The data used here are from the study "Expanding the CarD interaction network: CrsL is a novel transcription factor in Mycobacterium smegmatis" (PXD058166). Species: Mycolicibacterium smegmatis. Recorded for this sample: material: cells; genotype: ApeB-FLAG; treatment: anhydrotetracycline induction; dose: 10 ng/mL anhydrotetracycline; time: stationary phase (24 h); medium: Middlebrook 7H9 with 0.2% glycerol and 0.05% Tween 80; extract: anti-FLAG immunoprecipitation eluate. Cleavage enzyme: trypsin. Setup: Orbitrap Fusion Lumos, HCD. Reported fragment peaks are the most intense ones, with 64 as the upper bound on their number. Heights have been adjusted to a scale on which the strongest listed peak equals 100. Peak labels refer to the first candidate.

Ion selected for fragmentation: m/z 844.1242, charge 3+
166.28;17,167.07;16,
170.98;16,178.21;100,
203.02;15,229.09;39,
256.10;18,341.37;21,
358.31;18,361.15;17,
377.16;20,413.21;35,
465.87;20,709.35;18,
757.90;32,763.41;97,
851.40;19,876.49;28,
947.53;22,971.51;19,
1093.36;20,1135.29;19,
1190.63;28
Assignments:
b2	229.09
b4	413.21
y6	763.41
y7	876.49
y8	947.53
b10	971.51
Top candidate: NNIALSSVTAVATVGGGAAIPYVTQR
Confidence: low, 60%
Other contenders: none
Neutral mass: 2529.351 Da